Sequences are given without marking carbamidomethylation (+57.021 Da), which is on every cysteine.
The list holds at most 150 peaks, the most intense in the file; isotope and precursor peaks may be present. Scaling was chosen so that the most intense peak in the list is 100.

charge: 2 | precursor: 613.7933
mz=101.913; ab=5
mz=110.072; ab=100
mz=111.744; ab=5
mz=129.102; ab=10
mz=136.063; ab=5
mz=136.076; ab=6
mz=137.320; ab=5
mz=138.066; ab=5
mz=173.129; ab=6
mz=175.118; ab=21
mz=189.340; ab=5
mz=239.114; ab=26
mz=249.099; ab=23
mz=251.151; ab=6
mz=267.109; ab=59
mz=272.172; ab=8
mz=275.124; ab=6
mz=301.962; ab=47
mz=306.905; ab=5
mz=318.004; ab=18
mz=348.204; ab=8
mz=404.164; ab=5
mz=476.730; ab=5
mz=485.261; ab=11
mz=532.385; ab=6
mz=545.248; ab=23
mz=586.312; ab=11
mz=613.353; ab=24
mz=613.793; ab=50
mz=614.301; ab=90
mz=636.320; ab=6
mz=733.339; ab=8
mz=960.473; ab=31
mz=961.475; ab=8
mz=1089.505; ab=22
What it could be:
1. HENLSNEIDR	0.90
Modifications: none
Chemical formula: C49H79N17O20
Precursor error: +2.7 ppm
Share of listed intensity explained: 52%
Bonds covered: 4 of 9
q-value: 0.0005
Neutral mass: 1225.572 Da
Stretches of unproven order: N3-L4, S5-D9
Fragment matches:
110.072 → immonium H
175.118 → y1
239.114 → a2
249.099 → b2-H2O
267.109 → b2
404.164 → b7-NH3(2+)
613.793 → precursor(2+)
733.339 → y6
960.473 → y8
961.475 → y8 13C
1089.505 → y9

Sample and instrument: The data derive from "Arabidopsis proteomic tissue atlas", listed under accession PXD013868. Organism of origin: Arabidopsis thaliana. The sample: strain: Columbia-0; genotype: wild type. Protein cleavage by trypsin. Acquired on Q Exactive HF with HCD.